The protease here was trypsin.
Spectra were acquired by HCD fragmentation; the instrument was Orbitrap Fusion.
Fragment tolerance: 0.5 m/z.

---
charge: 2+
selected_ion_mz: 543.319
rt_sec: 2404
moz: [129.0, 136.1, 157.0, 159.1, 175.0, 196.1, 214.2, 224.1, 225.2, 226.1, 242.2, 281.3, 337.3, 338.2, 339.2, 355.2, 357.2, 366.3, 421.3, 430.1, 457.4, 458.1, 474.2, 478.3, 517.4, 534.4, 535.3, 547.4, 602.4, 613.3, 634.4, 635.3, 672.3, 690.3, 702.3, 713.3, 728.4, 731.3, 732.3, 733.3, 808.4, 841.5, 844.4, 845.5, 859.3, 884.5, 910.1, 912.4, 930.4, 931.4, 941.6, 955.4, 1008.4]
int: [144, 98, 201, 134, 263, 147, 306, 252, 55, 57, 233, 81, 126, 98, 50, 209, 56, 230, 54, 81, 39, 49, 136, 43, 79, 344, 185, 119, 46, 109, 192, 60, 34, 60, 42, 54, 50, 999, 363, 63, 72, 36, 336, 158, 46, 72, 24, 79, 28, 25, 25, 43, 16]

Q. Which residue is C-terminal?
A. Arginine, i.e. R.

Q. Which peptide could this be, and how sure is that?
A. QLLPSTATVR (firm, 99%)

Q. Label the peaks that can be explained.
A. 175.0 = y1 | 547.4 = y5 | 634.4 = y6 | 731.3 = y7 | 366.3 = y7^2 | 844.4 = y8 | 242.2 = b2 | 355.2 = b3 | 157.0 = y1-H2O | 713.3 = y7-H2O | 224.1 = b2-H2O | 337.3 = b3-H2O | 214.2 = a2 | 534.4 = prec-H2O^2 | 635.3 = y6 iso1 | 732.3 = y7 iso1 | 845.5 = y8 iso1

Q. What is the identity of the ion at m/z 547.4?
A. Peak at m/z 547.4, assigned y5: the last 5 residues (TATVR), charge 1+.

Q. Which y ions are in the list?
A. y1, y5, y6, y7 and y8.

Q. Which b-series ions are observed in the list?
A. b2 and b3.

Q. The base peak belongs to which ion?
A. Ion y7 is the peak at m/z 731.3: the last 7 residues (PSTATVR), charge 1+.